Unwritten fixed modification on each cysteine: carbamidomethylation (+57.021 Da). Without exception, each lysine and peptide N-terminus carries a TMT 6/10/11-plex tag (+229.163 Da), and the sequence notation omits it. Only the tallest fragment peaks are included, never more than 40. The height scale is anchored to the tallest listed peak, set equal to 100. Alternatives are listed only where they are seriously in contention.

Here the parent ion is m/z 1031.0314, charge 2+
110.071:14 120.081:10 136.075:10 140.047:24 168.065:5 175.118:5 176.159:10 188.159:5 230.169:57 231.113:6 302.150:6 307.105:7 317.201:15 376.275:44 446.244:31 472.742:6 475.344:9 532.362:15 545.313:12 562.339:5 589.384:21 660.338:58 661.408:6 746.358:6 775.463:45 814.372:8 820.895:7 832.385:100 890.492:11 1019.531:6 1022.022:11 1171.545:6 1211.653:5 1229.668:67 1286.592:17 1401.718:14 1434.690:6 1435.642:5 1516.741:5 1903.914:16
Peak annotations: 376.275 y1 +K, 475.344 y2 +V, 532.362 y3 +G, 589.384 y4 +G, 775.463 y5 +W, 890.492 y6 +D, 1019.531 y7 +E, 1229.668 y9 +PL, 1401.718 y11 +GD, 1516.741 y12 +D, 317.201 b1 +S, 446.244 b2 +E, 545.313 b3 +V, 660.338 b4 +D, 832.385 b6 +GD, 1286.592 b10, 1211.653 y9-H2O, 814.372 b6-H2O, 1022.022 p-H2O²⁺, 230.169 intact tag
Best match: SEVDGDPLEDWGGVK
Reliability: 99%
Close rivals: -
Chemical formula: C85[13C]8H143N19[15N]2O31 | Intensity explained: 77% | From protein: Peptidase S9 prolyl oligopeptidase catalytic domain-containing protein (NEMVEDRAFT_v1g197267, A7RHN7) | Protein positions: 131-145

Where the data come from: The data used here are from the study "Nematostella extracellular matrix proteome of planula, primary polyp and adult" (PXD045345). Species sampled: Nematostella vectensis. Proteins were subjected to digestion with trypsin. The mass spectrometer was Q Exactive.